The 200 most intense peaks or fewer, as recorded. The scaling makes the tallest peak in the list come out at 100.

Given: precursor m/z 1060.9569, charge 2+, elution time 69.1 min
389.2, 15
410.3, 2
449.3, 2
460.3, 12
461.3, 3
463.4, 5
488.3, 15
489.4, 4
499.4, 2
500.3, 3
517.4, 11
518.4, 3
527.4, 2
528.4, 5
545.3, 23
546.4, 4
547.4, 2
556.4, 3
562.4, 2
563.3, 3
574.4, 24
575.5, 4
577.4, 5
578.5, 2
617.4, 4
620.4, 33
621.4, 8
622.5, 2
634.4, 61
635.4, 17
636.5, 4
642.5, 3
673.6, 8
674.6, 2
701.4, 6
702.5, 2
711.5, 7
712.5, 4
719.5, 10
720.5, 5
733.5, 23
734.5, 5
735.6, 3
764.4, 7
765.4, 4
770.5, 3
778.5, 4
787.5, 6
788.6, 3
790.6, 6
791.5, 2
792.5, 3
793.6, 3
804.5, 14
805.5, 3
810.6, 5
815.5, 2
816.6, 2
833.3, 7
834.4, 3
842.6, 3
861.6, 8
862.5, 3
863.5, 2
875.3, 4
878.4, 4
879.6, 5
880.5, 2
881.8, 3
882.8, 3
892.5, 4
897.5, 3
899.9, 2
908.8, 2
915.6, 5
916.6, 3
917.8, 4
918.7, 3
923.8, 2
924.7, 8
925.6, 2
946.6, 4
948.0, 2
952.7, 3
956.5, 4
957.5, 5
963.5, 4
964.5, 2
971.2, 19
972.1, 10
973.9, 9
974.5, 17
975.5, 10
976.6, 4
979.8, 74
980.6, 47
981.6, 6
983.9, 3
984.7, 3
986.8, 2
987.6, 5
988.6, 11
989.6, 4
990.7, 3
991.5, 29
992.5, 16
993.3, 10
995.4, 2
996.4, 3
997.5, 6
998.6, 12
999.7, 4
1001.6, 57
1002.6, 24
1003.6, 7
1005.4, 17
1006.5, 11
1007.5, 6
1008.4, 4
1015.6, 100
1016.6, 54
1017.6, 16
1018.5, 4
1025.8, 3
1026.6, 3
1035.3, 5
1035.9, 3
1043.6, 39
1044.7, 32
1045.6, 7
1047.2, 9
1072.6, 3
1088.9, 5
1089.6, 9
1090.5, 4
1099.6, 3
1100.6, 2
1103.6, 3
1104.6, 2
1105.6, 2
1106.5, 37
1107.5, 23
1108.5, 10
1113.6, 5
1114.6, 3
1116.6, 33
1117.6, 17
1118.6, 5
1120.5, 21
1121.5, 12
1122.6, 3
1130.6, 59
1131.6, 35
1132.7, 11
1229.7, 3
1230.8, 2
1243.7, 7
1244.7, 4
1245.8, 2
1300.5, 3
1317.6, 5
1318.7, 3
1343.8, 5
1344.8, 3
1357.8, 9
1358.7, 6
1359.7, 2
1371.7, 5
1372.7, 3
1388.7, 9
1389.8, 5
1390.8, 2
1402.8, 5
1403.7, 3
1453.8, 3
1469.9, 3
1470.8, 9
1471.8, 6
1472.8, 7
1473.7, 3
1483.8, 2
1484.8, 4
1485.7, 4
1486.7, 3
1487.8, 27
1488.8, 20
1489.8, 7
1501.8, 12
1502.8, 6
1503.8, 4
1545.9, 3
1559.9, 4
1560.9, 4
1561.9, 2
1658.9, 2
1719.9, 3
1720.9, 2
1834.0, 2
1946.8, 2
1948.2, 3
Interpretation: LC(cam)QC(cam)SDNIDPNAVGNC(pam)NR
Estimated confidence: doubtful, 35%
Assigned peaks: 463.4 y3+, 577.4 y4+, 634.4 y5+, 733.5 y6+, 804.5 y7+, 1015.6 y9+, 1130.6 y10+, 1243.7 y11+, 1357.8 y12+, 1472.8 y13+, 1719.9 y15+, 924.7 y16++, 562.4 b4+, 764.4 b6+, 878.4 b7+, 991.5 b8+, 1106.5 b9+, 1317.6 b11+, 1388.7 b12+, 1487.8 b13+, 1658.9 b15+, 1946.8 b17+, 617.4 y5-NH3+, 998.6 y9-NH3+, 1113.6 y10-NH3+, 545.3 b4-NH3+, 974.5 b8-NH3+, 1089.6 b9-NH3+, 1300.5 b11-NH3+, 1371.7 b12-NH3+, 963.5 a8+, 546.4 b4-NH3+ 13C, 578.5 y4+ 13C, 635.4 y5+ 13C, 734.5 y6+ 13C, 765.4 b6+ 13C, 805.5 y7+ 13C, 975.5 b8-NH3+ 13C, 992.5 b8+ 13C, 999.7 y9-NH3+ 13C, 1016.6 y9+ 13C, 1090.5 b9-NH3+ 13C, 1107.5 b9+ 13C, 1114.6 y10-NH3+ 13C, 1131.6 y10+ 13C, 1244.7 y11+ 13C, 1318.7 b11+ 13C, 1358.7 y12+ 13C, 1372.7 b12-NH3+ 13C, 1389.8 b12+ 13C, 1473.7 y13+ 13C, 1488.8 b13+ 13C, 1720.9 y15+ 13C

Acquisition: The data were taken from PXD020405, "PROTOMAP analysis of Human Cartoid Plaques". Species sampled: Homo sapiens. Sample details: material: carotid atherosclerotic plaque tissue; clinical group: carotid atherosclerosis; method: SDS-PAGE in-gel tryptic digest, label-free LC-MS/MS; fraction: gel band 2. Digested with trypsin. The data were collected using CID fragmentation. Expect fragment mass errors of up to 0.5 m/z.